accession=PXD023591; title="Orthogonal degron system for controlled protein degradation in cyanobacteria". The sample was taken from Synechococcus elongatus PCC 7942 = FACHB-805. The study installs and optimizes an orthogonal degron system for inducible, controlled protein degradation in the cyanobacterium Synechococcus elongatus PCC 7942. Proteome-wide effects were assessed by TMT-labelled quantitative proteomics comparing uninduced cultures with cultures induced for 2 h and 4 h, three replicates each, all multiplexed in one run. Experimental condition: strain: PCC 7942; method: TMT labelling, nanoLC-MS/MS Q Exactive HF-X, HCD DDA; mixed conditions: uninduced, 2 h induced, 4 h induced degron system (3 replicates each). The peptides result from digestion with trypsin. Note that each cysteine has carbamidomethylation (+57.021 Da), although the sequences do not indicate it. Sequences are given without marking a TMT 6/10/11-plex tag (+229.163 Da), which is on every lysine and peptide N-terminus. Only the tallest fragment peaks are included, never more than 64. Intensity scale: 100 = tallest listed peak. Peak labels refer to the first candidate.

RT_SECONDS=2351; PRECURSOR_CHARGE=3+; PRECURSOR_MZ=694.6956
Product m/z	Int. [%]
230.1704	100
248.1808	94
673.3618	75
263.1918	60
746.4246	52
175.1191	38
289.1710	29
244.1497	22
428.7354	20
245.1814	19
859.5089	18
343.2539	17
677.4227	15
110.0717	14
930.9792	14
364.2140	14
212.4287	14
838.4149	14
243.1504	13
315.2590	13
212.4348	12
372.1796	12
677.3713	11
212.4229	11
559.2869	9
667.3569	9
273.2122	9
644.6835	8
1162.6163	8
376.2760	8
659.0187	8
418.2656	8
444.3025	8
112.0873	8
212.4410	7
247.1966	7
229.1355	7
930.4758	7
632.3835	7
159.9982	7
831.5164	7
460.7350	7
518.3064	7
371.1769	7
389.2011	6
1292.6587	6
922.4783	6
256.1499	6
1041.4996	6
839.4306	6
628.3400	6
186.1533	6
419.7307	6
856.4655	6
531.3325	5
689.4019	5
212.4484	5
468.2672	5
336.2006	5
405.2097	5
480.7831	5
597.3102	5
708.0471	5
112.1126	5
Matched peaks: imm R-NH3 = 112.0873 | y1 = 175.1191 | tag ion = 230.1704 | a1 = 315.2590 | b1 = 343.2539 | y7-CH4SO 2+ = 428.7354 | b2 = 444.3025 | y7 2+ = 460.7350 | b3 = 531.3325 | b4 = 632.3835 | p-CH4SO 3+ = 673.3618 | b5 = 689.4019 | b6 = 746.4246 | a7 = 831.5164 | y7-CH4SO = 856.4655 | b7 = 859.5089 | b10 = 1162.6163
Candidates:
1) ITSTGGLTSDEIEAM[Oxidation]RR - very strong
PTMs: oxidation on M15 | Elemental formula: C82[13C]4H149N24[15N]O32S | Monoisotopic mass: 2081.0626 Da | Precursor mass error: +1.2 ppm | Share of listed intensity explained: 41% | Bond coverage: 9 of 16